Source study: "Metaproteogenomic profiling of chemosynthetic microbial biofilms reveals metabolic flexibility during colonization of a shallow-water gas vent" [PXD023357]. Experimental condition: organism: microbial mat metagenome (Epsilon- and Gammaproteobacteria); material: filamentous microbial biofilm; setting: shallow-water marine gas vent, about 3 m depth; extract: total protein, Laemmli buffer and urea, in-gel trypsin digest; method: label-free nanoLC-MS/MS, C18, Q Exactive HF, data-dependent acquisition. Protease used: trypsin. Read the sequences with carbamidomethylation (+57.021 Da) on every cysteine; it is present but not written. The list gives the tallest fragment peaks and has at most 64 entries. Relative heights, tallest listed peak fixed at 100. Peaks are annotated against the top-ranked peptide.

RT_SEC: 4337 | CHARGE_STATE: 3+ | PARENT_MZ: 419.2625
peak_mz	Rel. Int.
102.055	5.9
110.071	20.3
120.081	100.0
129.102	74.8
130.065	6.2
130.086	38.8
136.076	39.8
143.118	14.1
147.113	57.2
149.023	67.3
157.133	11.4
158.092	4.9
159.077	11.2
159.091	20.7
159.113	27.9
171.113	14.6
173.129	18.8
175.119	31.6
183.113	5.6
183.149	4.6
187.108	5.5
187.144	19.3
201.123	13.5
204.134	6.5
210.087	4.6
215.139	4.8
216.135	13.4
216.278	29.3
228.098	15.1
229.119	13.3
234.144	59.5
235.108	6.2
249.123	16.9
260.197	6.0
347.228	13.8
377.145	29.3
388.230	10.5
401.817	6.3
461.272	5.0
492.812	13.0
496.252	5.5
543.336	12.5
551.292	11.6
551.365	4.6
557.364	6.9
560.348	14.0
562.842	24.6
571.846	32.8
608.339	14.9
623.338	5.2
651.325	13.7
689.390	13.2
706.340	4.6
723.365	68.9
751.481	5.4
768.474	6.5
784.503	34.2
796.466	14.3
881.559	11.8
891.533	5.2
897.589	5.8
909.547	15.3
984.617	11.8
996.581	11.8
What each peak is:
- 129.102: y1-H2O+
- 130.086: y1-NH3+
- 143.118: a2+
- 147.113: y1+
- 171.113: b2+
- 216.135: y2-H2O+
- 234.144: y2+
- 347.228: y3+
- 492.812: y9++
- 543.336: y10++
- 557.364: y5+
- 562.842: y11-H2O++
- 571.846: y11++
- 768.474: a8+
- 784.503: y7+
- 796.466: b8+
- 881.559: a9+
- 891.533: b9-H2O+
- 897.589: y8+
- 909.547: b9+
- 984.617: y9+
Peptide call: LGTSIARPLISK
Match confidence: 0.99
Lower-ranked matches: -
Monoisotopic mass: 1254.7660 Da | Precursor error: -0.2 ppm | Backbone bonds with an ion: 10 of 11 | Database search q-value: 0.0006 | Neutral mass: 1254.766 Da | Residues the ladder does not order: A6-R7